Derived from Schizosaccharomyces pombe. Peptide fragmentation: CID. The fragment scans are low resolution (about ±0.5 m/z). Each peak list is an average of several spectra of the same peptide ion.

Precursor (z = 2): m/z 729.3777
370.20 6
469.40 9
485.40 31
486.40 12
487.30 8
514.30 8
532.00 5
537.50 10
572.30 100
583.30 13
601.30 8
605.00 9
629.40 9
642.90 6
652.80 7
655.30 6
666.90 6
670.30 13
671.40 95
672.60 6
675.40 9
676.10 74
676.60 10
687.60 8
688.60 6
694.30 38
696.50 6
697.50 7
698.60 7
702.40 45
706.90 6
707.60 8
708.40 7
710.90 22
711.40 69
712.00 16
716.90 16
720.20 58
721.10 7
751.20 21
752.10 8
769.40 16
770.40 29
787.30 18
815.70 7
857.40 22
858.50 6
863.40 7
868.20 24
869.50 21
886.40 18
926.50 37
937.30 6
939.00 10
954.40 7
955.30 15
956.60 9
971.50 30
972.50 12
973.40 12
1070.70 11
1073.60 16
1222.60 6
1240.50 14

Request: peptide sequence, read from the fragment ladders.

Taking the precursor at m/z 729.3777 with its charge of 2+, we get a neutral mass of 1456.741 Da.

Starting from water plus a proton (19.018), the y series reads from the C-terminus:
y? 485.40: +466.38 = residues not identified by this step
y? 572.30: +86.90 = S
y? 671.40: +99.10 = V
y? 770.40: +99.00 = V
y? 857.40: +87.00 = S
y? 971.50: +114.10 = N
y? 1070.70: +99.20 = V
Gap from the last y ion to MH+: 387.05 = residues not identified by this step

The b series is read from the N-terminus and starts from a proton (1.007):
b? 601.30: +600.29 = residues not identified by this step
b? 787.30: +186.00 = a mass that would fit W, or A + D, or E + G, or S + V
b? 886.40: +99.10 = V
b? 973.40: +87.00 = S
b? 1240.50: +267.10 = residues not identified by this step
From the last b ion to the whole peptide (MH+ - H2O): 199.24 = a mass that would fit A + K/Q

Result: [387.05]VNSVVS[267.10][199.24], incomplete where a mass is shown.

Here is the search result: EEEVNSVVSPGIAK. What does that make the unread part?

- EEE: calculated 387.128, observed 387.05
- PGI: calculated 267.158, observed 267.10
- AK: calculated 199.132, observed 199.24
Calculated mass 1456.741 Da; observed 1456.741 Da.

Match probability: 99%
Peaks accounted for: 485.40 -> y5+; 572.30 -> y6+; 583.30 -> b5-H2O+; 601.30 -> b5+; 670.30 -> b6-H2O+; 671.40 -> y7+; 672.60 -> y7+ isotope; 720.20 -> parent-H2O++; 770.40 -> y8+; 787.30 -> b7+; 857.40 -> y9+; 858.50 -> y9+ isotope; 886.40 -> b8+; 954.40 -> y10-NH3+; 955.30 -> b9-H2O+; 971.50 -> y10+; 972.50 -> y10+ isotope; 973.40 -> b9+; 1070.70 -> y11+; 1222.60 -> b12-H2O+; 1240.50 -> b12+